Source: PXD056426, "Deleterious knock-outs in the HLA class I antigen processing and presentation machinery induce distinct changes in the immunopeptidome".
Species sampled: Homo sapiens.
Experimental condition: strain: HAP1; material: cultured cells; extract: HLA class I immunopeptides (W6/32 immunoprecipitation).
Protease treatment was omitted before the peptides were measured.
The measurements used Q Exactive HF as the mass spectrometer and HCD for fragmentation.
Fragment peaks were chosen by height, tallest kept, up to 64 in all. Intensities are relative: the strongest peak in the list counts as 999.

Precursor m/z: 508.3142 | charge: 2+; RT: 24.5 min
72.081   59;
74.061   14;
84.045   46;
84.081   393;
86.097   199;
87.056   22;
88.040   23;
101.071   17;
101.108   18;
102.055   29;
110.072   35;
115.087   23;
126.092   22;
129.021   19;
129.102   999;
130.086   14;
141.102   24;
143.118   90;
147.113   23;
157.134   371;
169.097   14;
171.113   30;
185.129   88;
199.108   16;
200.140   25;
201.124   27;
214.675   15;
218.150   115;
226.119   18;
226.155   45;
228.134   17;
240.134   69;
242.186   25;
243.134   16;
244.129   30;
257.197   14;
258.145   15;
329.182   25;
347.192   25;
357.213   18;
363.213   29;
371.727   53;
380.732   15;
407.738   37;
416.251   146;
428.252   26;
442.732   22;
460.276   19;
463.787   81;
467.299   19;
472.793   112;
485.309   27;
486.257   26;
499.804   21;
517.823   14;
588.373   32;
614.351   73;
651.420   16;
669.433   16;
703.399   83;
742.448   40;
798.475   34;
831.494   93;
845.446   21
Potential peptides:
* ALKDKIEKA (0.60)
* AIKDKIEKA (0.40)
These differ only by I and L, which have the same mass.
Labelled peaks, taking the likeliest candidate: y(2) +KA at 218.150, y(3) +E at 347.192, y(4) +I at 460.276, y(5) +K at 588.373, y(6) +D at 703.399, y(7) +K at 831.494, y(7)²⁺ at 416.251, y(8)²⁺ +L at 472.793, b(2) +AL at 185.129, b(4) +KD at 428.252, b(6) +KI at 669.433, b(7) +E at 798.475, b(8)²⁺ +K at 463.787, y(2)-H2O at 200.140, y(2)-NH3 at 201.124, y(3)-H2O at 329.182, y(7)-NH3²⁺ at 407.738, b(6)-H2O at 651.420, a(2) at 157.134, internal LKD at 357.213, internal LKDK at 485.309, internal DKIE at 486.257, immonium E-H2O at 84.045, immonium K-NH3 at 84.081, immonium L/I at 86.097, immonium D at 88.040, immonium K at 101.108, immonium E at 102.055